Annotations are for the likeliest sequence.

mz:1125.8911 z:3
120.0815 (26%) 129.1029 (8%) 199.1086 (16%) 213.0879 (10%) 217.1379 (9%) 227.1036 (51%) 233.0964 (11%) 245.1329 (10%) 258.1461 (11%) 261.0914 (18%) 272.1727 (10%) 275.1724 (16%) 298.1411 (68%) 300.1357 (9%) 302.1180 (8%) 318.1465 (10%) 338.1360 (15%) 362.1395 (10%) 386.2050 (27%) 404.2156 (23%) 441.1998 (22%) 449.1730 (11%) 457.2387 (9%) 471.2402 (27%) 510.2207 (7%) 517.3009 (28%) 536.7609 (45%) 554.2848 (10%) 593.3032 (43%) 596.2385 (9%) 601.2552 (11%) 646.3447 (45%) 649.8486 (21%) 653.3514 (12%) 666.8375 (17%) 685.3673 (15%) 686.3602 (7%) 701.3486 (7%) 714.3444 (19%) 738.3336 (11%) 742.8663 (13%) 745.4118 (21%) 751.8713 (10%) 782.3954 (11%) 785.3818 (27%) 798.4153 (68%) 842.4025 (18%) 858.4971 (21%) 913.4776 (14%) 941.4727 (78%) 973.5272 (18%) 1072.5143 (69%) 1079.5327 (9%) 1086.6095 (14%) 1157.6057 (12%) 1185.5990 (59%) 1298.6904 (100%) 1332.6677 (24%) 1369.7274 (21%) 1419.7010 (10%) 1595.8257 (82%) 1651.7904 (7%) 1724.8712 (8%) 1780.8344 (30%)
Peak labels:
| m/z | ion |
|---|---|
| 275.17 | y2 |
| 404.22 | y3 |
| 517.30 | y4 |
| 646.34 | y5 |
| 745.41 | y6 |
| 858.50 | y7 |
| 973.53 | y8 |
| 1086.61 | y9 |
| 1298.69 | y11 |
| 649.85 | y11 2+ |
| 1369.73 | y12 |
| 685.37 | y12 2+ |
| 1595.83 | y14 |
| 798.42 | y14 2+ |
| 1724.87 | y15 |
| 601.26 | b5 |
| 714.34 | b6 |
| 785.38 | b7 |
| 842.40 | b8 |
| 941.47 | b9 |
| 471.24 | b9 2+ |
| 1072.51 | b10 |
| 536.76 | b10 2+ |
| 1185.60 | b11 |
| 593.30 | b11 2+ |
| 1332.67 | b12 |
| 666.84 | b12 2+ |
| 1419.70 | b13 |
| 1651.79 | b15 |
| 1780.83 | b16 |
| 129.10 | y1-H2O |
| 258.15 | y2-NH3 |
| 386.21 | y3-H2O |
| 701.35 | b13-H2O 2+ |
| 751.87 | b14-H2O 2+ |
| 913.48 | a9 |
| 1157.61 | a11 |
| 199.11 | EP-CO internal |
| 213.09 | PD internal |
| 217.14 | MI-CO internal |
| 227.10 | EP internal |
| 233.10 | TM internal |
| 245.13 | MI internal |
| 261.09 | ME internal |
| 298.14 | PEA internal |
| 362.14 | TME internal |
| 441.20 | PDLD internal |
| 449.17 | STME internal |
| 510.22 | PEAPD internal |
| 554.28 | PDLDL internal |
| 653.35 | PDLDLV internal |
| 120.08 | imm F |
Best candidate: AERDELAGVMIFSTMEPEAPDLDLVEIEQK [almost certain, 99%]
PTMs: none | Calculated monoisotopic mass: 3374.6262 Da | Source protein: Sorting nexin-9 (SNX9, Q9Y5X1) | Taxon: Homo sapiens | Order not shown by the fragments: A1-E5, T14-M15, P17-E18, P20-D21, Q29-K30

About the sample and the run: The sample was prepared from Homo sapiens. Peptides were generated by digestion with trypsin. Note that fragmentation was by HCD.